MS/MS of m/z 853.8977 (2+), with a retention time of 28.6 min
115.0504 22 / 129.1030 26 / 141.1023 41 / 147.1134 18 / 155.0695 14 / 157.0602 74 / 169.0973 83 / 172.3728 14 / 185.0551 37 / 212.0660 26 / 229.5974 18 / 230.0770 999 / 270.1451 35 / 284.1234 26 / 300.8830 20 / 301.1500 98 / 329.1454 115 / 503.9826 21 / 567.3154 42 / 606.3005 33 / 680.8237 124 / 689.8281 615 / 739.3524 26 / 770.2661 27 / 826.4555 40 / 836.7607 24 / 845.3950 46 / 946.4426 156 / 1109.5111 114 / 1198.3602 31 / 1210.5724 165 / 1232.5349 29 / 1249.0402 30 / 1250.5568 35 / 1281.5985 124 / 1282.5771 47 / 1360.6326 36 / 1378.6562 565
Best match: NN[+0.9840]VPATYTYDEYKK (likely) or N[+0.9840]NVPATYTYDEYKK (unlikely)
Measured neutral mass: 1705.781 Da
Peak assignments under the best match: 147.1134 y1, 567.3154 y4, 845.3950 y6, 946.4426 y7, 1109.5111 y8, 1210.5724 y9, 1281.5985 y10, 1378.6562 y11, 689.8281 y11++, 739.3524 y12++, 230.0770 b2, 329.1454 b3, 129.1030 y1-H2O, 1360.6326 y11-H2O, 680.8237 y11-H2O++, 212.0660 b2-H2O, 301.1500 a3, 141.1023 int PA-CO, 169.0973 int PA, 270.1451 int PAT

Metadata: The biological source of the sample is Homo sapiens. The digesting enzyme was trypsin. Fragmentation technique: HCD.